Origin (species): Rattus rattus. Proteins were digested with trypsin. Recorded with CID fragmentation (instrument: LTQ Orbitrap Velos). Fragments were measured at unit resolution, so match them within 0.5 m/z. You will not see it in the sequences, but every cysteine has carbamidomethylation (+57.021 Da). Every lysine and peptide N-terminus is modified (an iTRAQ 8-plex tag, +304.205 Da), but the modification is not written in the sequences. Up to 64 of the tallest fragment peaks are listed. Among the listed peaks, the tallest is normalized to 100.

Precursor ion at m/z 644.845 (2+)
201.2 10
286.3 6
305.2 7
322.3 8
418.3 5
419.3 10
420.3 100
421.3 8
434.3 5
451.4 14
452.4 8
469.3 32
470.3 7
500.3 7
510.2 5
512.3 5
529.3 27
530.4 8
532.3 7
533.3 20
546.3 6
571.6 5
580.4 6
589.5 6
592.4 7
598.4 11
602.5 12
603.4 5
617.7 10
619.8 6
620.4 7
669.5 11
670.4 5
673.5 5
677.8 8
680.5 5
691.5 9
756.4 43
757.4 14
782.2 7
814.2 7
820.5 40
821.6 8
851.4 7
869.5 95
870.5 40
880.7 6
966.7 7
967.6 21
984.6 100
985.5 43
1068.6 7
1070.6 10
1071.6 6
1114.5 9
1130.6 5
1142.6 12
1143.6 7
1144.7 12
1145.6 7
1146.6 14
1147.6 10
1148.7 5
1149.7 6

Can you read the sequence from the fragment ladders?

The precursor at m/z 644.845, charge 2+, has a neutral mass of 1287.675 Da.

Series: y; read from: C-terminus; start: water plus a proton (19.018):
y2 322.3: +303.3 = possibly F + R, or M(+15.99) + R (order not shown)
y3 469.3: +147.0 = F
y4 598.4: +129.1 = E
y5 669.5: +71.1 = A
y6 756.4: +86.9 = S
y7 869.5: +113.1 = L/I
MH+ exceeds the last y ion by 419.2, corresponding to D with the terminal +304.21

b-ion series, N-terminus onward, starting at 1.007 (a proton):
b1 420.3: +419.3 = D with the terminal +304.21
b2 533.3: +113.0 = L/I
b3 620.4: +87.1 = S
b4 691.5: +71.1 = A
b5 820.5: +129.0 = E
b6 967.6: +147.1 = F
b7 1114.5: +146.9 = F
Gap between the last b ion and the whole peptide (MH+, less water): 156.2 = R

DISAEFFR is the matched peptide, and its calculated mass is 1287.677 Da. The masses do not tell L from I, so that choice is not read from the ladders.

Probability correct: 99%
Fragment ions:
| m/z | ion |
|---|---|
| 322.3 | y2 |
| 469.3 | y3 |
| 598.4 | y4 |
| 669.5 | y5 |
| 756.4 | y6 |
| 869.5 | y7 |
| 420.3 | b1 |
| 533.3 | b2 |
| 620.4 | b3 |
| 691.5 | b4 |
| 820.5 | b5 |
| 967.6 | b6 |
| 1114.5 | b7 |
| 305.2 | y2-NH3 |
| 451.4 | y3-H2O |
| 580.4 | y4-H2O |
| 602.5 | b3-H2O |
| 673.5 | b4-H2O |
| 592.4 | a3 |
| 421.3 | b1 isotope |
| 470.3 | y3 isotope |
| 670.4 | y5 isotope |
| 757.4 | y6 isotope |
| 821.6 | b5 isotope |
| 870.5 | y7 isotope |